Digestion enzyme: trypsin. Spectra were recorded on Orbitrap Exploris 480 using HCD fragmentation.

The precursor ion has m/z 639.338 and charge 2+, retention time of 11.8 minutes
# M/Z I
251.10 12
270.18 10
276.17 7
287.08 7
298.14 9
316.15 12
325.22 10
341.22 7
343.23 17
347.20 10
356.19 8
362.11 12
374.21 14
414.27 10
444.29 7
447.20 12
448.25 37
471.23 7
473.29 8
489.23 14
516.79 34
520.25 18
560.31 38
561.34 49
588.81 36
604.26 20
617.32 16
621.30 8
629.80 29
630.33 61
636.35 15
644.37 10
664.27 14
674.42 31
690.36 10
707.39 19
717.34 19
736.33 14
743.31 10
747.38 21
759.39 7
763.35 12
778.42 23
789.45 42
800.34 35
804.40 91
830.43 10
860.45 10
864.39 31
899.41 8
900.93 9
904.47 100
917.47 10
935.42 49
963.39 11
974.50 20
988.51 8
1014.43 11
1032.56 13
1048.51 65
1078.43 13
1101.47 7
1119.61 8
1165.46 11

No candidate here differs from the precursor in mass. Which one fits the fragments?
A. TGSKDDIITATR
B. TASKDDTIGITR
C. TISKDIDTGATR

Select A (TGSKDDIITATR).

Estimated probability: 99%
Ions assigned:
  276.17 y(2)
  347.20 y(3)
  356.19 b(4)-H2O
  448.25 y(4)
  471.23 b(5)-H2O
  489.23 b(5)
  516.79 y(9)²⁺
  560.31 y(10)²⁺
  561.34 y(5)
  588.81 y(11)²⁺
  604.26 b(6)
  674.42 y(6)
  717.34 b(7)
  789.45 y(7)
  830.43 b(8)
  904.47 y(8)
  1032.56 y(9)
  1119.61 y(10)